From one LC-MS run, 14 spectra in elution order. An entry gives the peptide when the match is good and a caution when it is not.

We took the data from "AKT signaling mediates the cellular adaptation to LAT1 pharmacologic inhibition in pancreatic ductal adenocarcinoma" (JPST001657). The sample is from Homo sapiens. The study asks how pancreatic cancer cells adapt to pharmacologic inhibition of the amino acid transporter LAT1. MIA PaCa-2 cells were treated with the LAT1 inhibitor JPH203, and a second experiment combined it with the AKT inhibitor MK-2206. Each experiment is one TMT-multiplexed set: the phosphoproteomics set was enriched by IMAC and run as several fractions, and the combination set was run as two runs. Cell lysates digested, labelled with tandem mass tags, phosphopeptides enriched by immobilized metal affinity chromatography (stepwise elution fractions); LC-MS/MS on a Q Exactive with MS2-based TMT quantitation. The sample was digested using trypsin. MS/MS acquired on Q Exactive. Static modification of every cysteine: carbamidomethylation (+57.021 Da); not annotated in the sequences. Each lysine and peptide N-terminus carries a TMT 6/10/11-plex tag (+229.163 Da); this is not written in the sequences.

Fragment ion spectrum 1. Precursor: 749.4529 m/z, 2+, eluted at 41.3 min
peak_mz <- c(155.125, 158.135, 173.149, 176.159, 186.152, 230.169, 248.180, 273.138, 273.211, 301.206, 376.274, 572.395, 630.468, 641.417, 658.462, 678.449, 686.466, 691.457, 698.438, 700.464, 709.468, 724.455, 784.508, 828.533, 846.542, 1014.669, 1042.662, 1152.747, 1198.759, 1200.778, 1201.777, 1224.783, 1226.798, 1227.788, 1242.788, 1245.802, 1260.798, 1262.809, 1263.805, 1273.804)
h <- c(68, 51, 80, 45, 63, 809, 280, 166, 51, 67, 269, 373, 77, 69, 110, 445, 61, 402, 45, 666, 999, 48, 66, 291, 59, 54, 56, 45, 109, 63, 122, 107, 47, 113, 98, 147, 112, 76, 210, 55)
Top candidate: AKTS[Phospho]PVK (highly likely, 95%)
Observed mass: 1496.891 Da
Peak identities:
intact tag: 230.169
a1: 273.211
b1: 301.206
y1: 376.274
y3: 572.395
a2: 630.468
y4-H3PO4: 641.417
b2: 658.462
precursor-H3PO4^2: 700.464
b4-H3PO4: 828.533

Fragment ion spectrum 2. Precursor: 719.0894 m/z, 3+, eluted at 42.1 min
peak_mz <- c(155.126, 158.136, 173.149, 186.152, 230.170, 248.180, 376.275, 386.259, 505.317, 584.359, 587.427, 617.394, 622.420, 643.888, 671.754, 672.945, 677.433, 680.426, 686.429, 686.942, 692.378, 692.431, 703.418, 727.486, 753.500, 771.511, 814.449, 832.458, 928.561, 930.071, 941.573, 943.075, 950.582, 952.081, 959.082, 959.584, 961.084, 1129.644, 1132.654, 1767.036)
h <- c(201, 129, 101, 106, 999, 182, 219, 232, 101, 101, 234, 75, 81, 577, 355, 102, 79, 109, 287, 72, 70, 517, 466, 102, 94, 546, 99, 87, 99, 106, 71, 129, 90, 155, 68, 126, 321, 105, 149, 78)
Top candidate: KTT[Phospho]PKEPTEK (almost certain, 98%)
Observed mass: 2154.246 Da
Peak identities:
intact tag: 230.170
y1: 376.275
b3-H3PO4^2: 386.259
y2: 505.317
int(PKE): 584.359
b1: 587.427
y7^2: 643.888
precursor-H3PO4^3: 686.429
y4: 703.418
b3-H3PO4: 771.511
y5-H2O: 814.449
y5: 832.458

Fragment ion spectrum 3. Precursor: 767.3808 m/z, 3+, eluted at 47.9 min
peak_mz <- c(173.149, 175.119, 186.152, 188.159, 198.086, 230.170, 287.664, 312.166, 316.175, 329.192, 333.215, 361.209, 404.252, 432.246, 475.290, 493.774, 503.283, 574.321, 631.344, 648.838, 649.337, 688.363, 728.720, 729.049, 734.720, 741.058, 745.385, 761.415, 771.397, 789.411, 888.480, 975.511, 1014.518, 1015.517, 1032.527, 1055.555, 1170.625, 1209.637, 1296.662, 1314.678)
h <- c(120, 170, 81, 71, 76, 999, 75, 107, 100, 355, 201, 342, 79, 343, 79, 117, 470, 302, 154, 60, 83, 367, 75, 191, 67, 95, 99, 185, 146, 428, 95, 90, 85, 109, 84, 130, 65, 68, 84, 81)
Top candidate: MAAAGGTVSGPSS[Phospho]ACKPGR (more likely than not, 75%); alternatively MAAAGGTVSGPS[Phospho]SACKPGR (less likely, 20%)
These differ only in where the modification sits.
Observed mass: 2299.121 Da
Peak identities for the first candidate:
y1: 175.119
intact tag: 230.170
y3-NH3: 312.166
y3: 329.192
a1: 333.215
b1: 361.209
a2: 404.252
b2: 432.246
a3: 475.290
y7-H3PO4^2: 493.774
b3: 503.283
b4: 574.321
b5: 631.344
b6: 688.363
precursor-H3PO4^3: 734.720
a7: 761.415
b7-H2O: 771.397
b7: 789.411
b8: 888.480
b9: 975.511
b10-H2O: 1014.518
b10: 1032.527
y9-H3PO4: 1170.625
y11-H3PO4: 1314.678

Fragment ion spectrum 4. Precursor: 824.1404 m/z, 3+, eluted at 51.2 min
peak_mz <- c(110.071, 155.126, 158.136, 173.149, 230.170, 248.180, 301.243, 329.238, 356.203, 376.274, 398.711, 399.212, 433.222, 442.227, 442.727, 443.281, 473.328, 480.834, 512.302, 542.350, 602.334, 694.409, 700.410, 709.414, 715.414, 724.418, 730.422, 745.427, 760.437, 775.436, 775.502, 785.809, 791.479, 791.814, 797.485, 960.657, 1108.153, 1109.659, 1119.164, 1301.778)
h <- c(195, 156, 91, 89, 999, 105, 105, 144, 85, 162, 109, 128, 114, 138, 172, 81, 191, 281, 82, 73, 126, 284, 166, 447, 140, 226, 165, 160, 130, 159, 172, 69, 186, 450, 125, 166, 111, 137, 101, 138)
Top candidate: VNS[Phospho]TTKPEDGGLKK (more likely than not, 65%); alternatively VNST[Phospho]TKPEDGGLKK (less likely, 10%); alternatively VNSTT[Phospho]KPEDGGLKK (less likely, 10%)
These differ only in where the modification sits.
Observed mass: 2469.399 Da
Peak identities for the first candidate:
intact tag: 230.170
a1: 301.243
b1: 329.238
y1: 376.274
b2: 443.281
y5^2: 480.834
b3-H3PO4: 512.302
precursor-H3PO4^3: 791.479
precursor-H3PO4^3 isotope: 791.814
y5: 960.657
y8: 1301.778

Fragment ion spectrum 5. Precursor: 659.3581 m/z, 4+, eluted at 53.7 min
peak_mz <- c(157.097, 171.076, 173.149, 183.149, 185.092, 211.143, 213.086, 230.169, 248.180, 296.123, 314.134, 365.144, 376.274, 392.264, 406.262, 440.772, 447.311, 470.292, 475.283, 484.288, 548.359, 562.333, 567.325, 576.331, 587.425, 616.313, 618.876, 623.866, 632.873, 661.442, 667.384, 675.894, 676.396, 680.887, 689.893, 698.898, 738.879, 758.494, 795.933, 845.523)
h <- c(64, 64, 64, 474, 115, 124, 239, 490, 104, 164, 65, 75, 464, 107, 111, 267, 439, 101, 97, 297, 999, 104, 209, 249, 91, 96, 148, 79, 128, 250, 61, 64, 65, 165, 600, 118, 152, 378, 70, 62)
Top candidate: KSHS[Phospho]SPSLNPDTSPITAK (more likely than not, 65%); alternatively KSHSS[Phospho]PSLNPDTSPITAK (less likely, 25%); alternatively KS[Phospho]HSSPSLNPDTSPITAK (less likely, 10%)
These differ only in where the modification sits.
Observed mass: 2633.403 Da
Peak identities for the first candidate:
int(SP-CO): 157.097
int(PI-CO): 183.149
int(SP): 185.092
int(PI): 211.143
int(PD): 213.086
intact tag: 230.169
int(PDT-H2O): 296.123
int(PDT): 314.134
y1: 376.274
b3^2: 406.262
b4-H3PO4^2: 440.772
y2: 447.311
b5-H3PO4^2: 484.288
y3: 548.359
b7-H3PO4^2: 576.331
b1: 587.425
b7-H2O^2: 616.313
b8-H3PO4^2: 632.873
y4: 661.442
b9-H3PO4^2: 689.893
b9^2: 738.879
y5: 758.494
b11-H3PO4^2: 795.933
y6: 845.523

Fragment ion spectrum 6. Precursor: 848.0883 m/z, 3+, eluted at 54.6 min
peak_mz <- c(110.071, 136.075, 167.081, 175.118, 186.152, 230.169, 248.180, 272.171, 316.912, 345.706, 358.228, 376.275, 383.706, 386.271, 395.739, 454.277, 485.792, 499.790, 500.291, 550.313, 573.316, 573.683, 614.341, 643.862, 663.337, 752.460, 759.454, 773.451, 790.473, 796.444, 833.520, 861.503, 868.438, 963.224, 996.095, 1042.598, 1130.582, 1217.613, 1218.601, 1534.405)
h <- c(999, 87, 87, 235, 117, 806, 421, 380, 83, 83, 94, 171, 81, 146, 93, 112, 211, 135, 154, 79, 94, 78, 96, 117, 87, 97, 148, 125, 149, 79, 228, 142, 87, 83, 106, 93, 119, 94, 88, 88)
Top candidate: RYLQAHTQSVYNYHLS[Phospho]PR (almost certain, 99%)
Observed mass: 2541.243 Da
Peak identities:
imm. H: 110.071
imm. Y: 136.075
y1: 175.118
intact tag: 230.169
y2: 272.171
b1: 386.271
b4^2: 395.739
y4-H3PO4: 454.277
b6^2: 499.790
b6^2 isotope: 500.291
b7^2: 550.313
b8^2: 614.341
b4-NH3: 773.451
b4: 790.473
a5: 833.520
b5: 861.503
y7-H3PO4: 868.438
y9-H3PO4: 1130.582
y10-H3PO4: 1217.613

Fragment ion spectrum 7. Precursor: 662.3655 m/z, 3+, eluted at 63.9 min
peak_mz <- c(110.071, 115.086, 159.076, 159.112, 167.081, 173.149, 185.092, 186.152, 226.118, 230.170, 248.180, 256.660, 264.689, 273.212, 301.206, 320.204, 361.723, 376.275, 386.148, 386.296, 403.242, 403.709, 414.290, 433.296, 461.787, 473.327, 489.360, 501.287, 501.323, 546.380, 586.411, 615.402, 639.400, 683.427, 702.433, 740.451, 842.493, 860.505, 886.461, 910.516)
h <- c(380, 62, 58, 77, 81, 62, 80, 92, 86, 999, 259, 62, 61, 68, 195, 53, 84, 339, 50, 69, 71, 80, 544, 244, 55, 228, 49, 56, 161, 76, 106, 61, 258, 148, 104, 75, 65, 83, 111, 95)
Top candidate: ALPQTTSVSASS[Phospho]LKG (about even, 60%); alternatively ALPQTTSVSAS[Phospho]SLKG (less likely, 20%); alternatively ALPQTTSVS[Phospho]ASSLKG (less likely, 10%)
These differ only in where the modification sits.
Observed mass: 1984.075 Da
Peak identities for the first candidate:
intact tag: 230.170
a1: 273.212
b1: 301.206
a2: 386.296
b2: 414.290
y2: 433.296
y3: 546.380
y4-H3PO4: 615.402
b4: 639.400
y5-H3PO4: 702.433
b5: 740.451
y7-H3PO4: 860.505
b7-H2O: 910.516

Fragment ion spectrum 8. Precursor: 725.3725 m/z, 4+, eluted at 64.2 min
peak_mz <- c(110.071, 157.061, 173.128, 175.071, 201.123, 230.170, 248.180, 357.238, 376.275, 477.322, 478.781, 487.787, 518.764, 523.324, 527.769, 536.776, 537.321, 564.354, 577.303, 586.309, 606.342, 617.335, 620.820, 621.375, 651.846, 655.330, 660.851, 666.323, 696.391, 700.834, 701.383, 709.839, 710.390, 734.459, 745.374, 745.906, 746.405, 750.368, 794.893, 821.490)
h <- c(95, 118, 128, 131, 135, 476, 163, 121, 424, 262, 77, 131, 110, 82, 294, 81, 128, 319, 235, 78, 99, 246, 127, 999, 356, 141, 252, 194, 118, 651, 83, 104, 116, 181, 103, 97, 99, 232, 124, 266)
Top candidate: KGS[Phospho]SSSVCSVASSSDISLGSTK (more likely than not, 70%); alternatively KGSS[Phospho]SSVCSVASSSDISLGSTK (less likely, 15%); alternatively KGSSS[Phospho]SVCSVASSSDISLGSTK (less likely, 10%); alternatively KGSSSS[Phospho]VCSVASSSDISLGSTK (less likely, 5%)
These differ only in where the modification sits.
Observed mass: 2897.461 Da
Peak identities for the first candidate:
int(SS-H2O): 157.061
int(IS-CO): 173.128
int(SS): 175.071
int(IS): 201.123
intact tag: 230.170
b3-H3PO4^2: 357.238
y1: 376.275
y2: 477.322
b6-H3PO4^2: 487.787
b6-H2O^2: 527.769
b6^2: 536.776
b7-H3PO4^2: 537.321
y3: 564.354
b7-H2O^2: 577.303
b7^2: 586.309
b8-H3PO4^2: 617.335
y4: 621.375
b9-H3PO4^2: 660.851
b8^2: 666.323
b9-H2O^2: 700.834
b9^2: 709.839
b10-H3PO4^2: 710.390
y5: 734.459
b11-H3PO4^2: 745.906
b11-H3PO4^2 isotope: 746.405
b10-H2O^2: 750.368
b11^2: 794.893
y6: 821.490

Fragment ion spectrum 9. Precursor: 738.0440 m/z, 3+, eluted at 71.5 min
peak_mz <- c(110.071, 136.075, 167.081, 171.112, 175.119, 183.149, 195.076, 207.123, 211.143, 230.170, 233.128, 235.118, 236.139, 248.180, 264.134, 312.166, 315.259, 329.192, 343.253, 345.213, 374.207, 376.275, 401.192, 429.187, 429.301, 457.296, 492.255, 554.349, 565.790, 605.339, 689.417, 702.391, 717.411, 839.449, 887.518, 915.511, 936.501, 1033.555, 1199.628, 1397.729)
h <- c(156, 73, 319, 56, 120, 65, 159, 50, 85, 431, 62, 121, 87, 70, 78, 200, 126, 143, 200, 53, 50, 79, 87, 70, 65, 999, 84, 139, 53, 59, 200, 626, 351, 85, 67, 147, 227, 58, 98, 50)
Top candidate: LNPYPTPS[Phospho]PPHPLYPGR (almost certain, 98%)
Observed mass: 2211.110 Da
Peak identities:
imm. H: 110.071
imm. Y: 136.075
y1: 175.119
int(PL-CO): 183.149
int(PH-CO): 207.123
int(PL): 211.143
intact tag: 230.170
int(PH): 235.118
y3-NH3: 312.166
a1: 315.259
y3: 329.192
b1: 343.253
int(PLY): 374.207
a2: 429.301
b2: 457.296
y4: 492.255
b3: 554.349
y5: 605.339
a4: 689.417
y6: 702.391
b4: 717.411
y7: 839.449
a6: 887.518
b6: 915.511
y8: 936.501
y9: 1033.555
y11-H3PO4: 1199.628
y13-H3PO4: 1397.729

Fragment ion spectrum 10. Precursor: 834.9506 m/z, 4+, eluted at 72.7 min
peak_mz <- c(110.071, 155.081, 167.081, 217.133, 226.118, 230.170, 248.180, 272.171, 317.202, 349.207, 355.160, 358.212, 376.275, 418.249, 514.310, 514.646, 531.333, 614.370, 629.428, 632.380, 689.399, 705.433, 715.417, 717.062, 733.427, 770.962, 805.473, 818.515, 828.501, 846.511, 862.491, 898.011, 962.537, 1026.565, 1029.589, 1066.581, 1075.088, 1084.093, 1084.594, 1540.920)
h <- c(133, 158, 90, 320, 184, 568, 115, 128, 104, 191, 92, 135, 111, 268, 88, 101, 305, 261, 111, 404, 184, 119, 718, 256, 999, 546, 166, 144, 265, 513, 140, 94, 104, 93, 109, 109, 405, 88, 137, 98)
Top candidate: STLTTLPFPGAEANS[Phospho]PGKAEAEKPR (almost certain, 99%)
Observed mass: 3335.773 Da
Peak identities:
int(PG): 155.081
int(PGA): 226.118
intact tag: 230.170
y2: 272.171
b1: 317.202
int(PGAE): 355.160
int(LPF): 358.212
b2: 418.249
y10^3: 514.310
y10^3 isotope: 514.646
b3: 531.333
b4-H2O: 614.370
y3: 629.428
b4: 632.380
a5: 705.433
b5-H2O: 715.417
b5: 733.427
y10^2: 770.962
y11-H3PO4^2: 805.473
a6: 818.515
b6-H2O: 828.501
b6: 846.511
y12-H3PO4^2: 862.491
y13-H3PO4^2: 898.011
y14-H3PO4^2: 962.537
y16-H3PO4^2: 1026.565
y7: 1029.589
y17-H3PO4^2: 1075.088
y10: 1540.920

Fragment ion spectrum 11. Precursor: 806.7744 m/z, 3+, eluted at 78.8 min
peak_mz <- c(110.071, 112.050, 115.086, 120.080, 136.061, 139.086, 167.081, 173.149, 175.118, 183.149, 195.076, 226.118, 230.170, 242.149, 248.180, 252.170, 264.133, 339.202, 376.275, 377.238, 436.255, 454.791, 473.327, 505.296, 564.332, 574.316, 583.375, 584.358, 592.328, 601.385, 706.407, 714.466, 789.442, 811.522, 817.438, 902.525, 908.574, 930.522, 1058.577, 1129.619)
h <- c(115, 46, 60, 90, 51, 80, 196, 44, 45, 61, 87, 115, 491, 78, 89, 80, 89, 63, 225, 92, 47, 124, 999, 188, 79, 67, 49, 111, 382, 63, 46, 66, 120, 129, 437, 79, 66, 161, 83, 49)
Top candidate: FQSPQIQATIS[Phospho]PPLQPK (highly likely, 85%); alternatively FQSPQIQAT[Phospho]ISPPLQPK (less likely, 15%)
These differ only in where the modification sits.
Observed mass: 2417.301 Da
Peak identities for the first candidate:
imm. F: 120.080
int(PQ): 226.118
intact tag: 230.170
int(QI): 242.149
int(PQI): 339.202
y1: 376.275
b1: 377.238
int(PPLQ): 436.255
y6^2: 454.791
y2: 473.327
b2: 505.296
a3: 564.332
b3-H2O: 574.316
y3-H2O: 583.375
y3-NH3: 584.358
b3: 592.328
y3: 601.385
y4: 714.466
a5: 789.442
y5: 811.522
b5: 817.438
a6: 902.525
y6: 908.574
b6: 930.522
b7: 1058.577
b8: 1129.619

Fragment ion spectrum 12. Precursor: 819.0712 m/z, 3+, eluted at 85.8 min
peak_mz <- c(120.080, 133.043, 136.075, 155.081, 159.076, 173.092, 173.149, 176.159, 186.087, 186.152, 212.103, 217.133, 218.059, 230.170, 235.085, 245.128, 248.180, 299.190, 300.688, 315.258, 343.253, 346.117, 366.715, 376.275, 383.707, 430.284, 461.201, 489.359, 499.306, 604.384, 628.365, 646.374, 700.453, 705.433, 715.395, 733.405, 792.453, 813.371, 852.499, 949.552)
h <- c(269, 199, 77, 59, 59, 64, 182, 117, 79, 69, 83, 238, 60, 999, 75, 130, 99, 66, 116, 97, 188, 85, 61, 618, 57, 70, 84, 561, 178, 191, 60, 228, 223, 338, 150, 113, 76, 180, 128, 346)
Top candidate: LSS[Phospho]FSCGQASATPFTDIK (highly likely, 90%)
Observed mass: 2454.192 Da
Peak identities:
imm. F: 120.080
imm. C(cam): 133.043
int(AT-H2O): 155.081
int(AS): 159.076
int(AT): 173.092
int(GQ): 186.087
int(PF-CO): 217.133
int(CG): 218.059
intact tag: 230.170
int(PF): 245.128
a1: 315.258
b1: 343.253
int(CGQ): 346.117
y1: 376.275
b2: 430.284
int(PFTD): 461.201
y2: 489.359
b3-H3PO4: 499.306
y3: 604.384
b4-H3PO4: 646.374
y4: 705.433
b5-H3PO4: 733.405
b5-H2O: 813.371
y5: 852.499
y6: 949.552

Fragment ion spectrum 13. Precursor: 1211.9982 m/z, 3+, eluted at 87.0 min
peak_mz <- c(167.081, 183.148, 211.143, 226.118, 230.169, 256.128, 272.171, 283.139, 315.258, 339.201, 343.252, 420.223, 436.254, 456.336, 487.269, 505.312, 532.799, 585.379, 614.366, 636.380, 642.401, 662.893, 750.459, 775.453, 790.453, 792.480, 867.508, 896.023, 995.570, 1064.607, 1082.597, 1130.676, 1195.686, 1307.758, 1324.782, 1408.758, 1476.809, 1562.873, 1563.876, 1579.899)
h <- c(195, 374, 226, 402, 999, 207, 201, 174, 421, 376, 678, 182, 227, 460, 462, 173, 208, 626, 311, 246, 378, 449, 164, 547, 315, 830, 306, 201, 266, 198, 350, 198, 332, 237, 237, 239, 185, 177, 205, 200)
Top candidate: ILEGPQQSLSGS[Phospho]PLQPIPASPPPQIPPGLRPR (highly likely, 85%); alternatively ILEGPQQSLS[Phospho]GSPLQPIPASPPPQIPPGLRPR (less likely, 5%)
These differ only in where the modification sits.
Observed mass: 3632.973 Da
Peak identities for the first candidate:
int(PL-CO): 183.148
int(PL): 211.143
int(PQ): 226.118
intact tag: 230.169
int(PAS): 256.128
y2: 272.171
int(GPQ): 283.139
a1: 315.258
int(PLQ): 339.201
b1: 343.252
int(PPPQ): 420.223
int(PLQP): 436.254
b2: 456.336
b3: 585.379
y11^2: 614.366
b4: 642.401
y12^2: 662.893
y7-NH3: 775.453
y15^2: 790.453
y7: 792.480
b6: 867.508
b7: 995.570
y20^2: 1064.607
b8: 1082.597
y10: 1130.676
b9: 1195.686
y12-NH3: 1307.758
y12: 1324.782
b12-H3PO4: 1408.758
y15-NH3: 1562.873
y15-NH3 isotope: 1563.876
y15: 1579.899

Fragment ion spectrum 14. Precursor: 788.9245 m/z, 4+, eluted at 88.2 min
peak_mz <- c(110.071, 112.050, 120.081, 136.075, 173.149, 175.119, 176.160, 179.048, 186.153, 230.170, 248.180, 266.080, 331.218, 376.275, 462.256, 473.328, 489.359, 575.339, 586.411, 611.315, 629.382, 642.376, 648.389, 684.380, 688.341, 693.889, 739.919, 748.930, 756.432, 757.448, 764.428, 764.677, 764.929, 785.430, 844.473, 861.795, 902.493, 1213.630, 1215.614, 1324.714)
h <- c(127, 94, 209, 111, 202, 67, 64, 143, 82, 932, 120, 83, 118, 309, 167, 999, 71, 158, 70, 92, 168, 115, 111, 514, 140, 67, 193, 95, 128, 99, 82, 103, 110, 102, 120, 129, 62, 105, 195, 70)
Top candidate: TMIIS[Phospho]PERLDPFADGGKTPDPK (highly likely, 90%)
Observed mass: 3151.669 Da
Peak identities:
imm. F: 120.081
intact tag: 230.170
b1: 331.218
y1: 376.275
b2: 462.256
y2: 473.328
b3: 575.339
int(PERLD): 611.315
y8^2: 629.382
b10-H3PO4^2: 684.380
b5-H3PO4: 757.448
precursor-H3PO4^4: 764.428
precursor-H3PO4^4 isotope: 764.677
precursor-H3PO4^4 2nd isotope: 764.929
y12^2: 844.473